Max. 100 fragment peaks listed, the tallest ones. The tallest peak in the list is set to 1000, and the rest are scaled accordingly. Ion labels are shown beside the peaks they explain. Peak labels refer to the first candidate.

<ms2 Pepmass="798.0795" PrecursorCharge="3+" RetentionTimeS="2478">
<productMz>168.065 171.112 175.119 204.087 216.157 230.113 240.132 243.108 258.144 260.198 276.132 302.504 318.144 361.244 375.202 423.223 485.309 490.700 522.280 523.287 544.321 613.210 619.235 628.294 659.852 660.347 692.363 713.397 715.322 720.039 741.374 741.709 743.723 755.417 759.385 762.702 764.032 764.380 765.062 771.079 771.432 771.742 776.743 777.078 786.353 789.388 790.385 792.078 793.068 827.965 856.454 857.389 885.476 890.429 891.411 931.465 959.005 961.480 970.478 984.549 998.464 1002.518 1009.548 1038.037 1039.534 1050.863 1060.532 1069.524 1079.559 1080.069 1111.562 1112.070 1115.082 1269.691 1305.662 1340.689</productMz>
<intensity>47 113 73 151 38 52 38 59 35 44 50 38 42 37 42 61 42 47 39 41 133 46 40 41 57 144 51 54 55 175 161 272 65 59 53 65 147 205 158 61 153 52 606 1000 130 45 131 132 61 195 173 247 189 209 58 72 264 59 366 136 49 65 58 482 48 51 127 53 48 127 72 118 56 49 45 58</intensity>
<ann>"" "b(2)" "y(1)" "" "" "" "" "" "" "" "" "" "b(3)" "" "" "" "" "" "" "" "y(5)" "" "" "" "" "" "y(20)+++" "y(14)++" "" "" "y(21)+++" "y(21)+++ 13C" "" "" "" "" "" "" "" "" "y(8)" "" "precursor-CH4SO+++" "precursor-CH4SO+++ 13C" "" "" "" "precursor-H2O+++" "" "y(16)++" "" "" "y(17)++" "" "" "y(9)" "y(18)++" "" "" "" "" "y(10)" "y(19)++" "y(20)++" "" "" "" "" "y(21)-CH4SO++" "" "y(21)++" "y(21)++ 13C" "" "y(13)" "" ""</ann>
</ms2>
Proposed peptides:
1) VAM[Oxidation]GTFDKTRPAVAC[Carbamidomethyl]GAVGLAQR (firm)
Mods: oxidation on M3 and carbamidomethylation on C15
Calculated monoisotopic mass: 2391.2151 Da
Mass error: +0.6 ppm
Matched intensity: 49%
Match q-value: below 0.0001
Protein match: Medium-chain specific acyl-CoA dehydrogenase, mitochondrial (100114108, A0A7M7QWU1)
Location: 262-284
Residues whose order the peaks leave open: V1-A2, K8-T9, P11-V13, G16-V18, G19-Q22

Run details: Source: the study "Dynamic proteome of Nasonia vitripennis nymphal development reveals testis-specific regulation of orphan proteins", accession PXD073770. The origin of the sample is Nasonia vitripennis. Digestion was done with trypsin. The mass spectrometer was Q Exactive HF.